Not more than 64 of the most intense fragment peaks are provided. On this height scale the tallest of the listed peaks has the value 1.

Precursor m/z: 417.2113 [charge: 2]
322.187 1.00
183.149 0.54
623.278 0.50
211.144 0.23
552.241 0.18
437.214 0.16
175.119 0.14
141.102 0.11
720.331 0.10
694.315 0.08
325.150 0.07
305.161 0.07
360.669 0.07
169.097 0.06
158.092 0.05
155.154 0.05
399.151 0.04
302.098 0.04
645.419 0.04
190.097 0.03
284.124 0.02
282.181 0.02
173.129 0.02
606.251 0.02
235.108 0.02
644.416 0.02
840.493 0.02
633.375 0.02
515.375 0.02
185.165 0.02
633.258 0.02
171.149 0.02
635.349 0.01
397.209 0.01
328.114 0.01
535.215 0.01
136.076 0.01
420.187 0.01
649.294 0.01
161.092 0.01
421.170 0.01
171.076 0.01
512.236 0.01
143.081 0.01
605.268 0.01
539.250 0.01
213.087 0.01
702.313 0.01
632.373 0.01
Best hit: DPAEVFR (confidence 75%) or another sequence or form (confidence 25%)
Peak identities: 175.119 (y1+); 322.187 (y2+); 213.087 (b2+); 284.124 (b3+); 512.236 (b5+); 158.092 (y1-NH3+); 305.161 (y2-NH3+); 397.209 (PAEV internal)

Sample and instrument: Species of origin: Mus musculus. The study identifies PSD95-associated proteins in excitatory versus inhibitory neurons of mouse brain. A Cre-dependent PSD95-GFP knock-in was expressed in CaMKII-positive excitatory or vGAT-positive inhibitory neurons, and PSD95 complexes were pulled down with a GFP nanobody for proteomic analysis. GFP nanobody immunoisolation; DTT reduction, IAA alkylation, TCA/acetone precipitation, trypsin/LysC digestion, HLB desalting; 20% of peptides analysed by nano-LC-MS/MS on a Q Exactive Plus with an 85 min gradient. The sample: genotype: PSD95-GFP knock-in, Cre in CaMKII excitatory neurons; neuron type: excitatory; extract: GFP nanobody pull-down of PSD95 complexes. Digestion: trypsin. Fragmentation | HCD.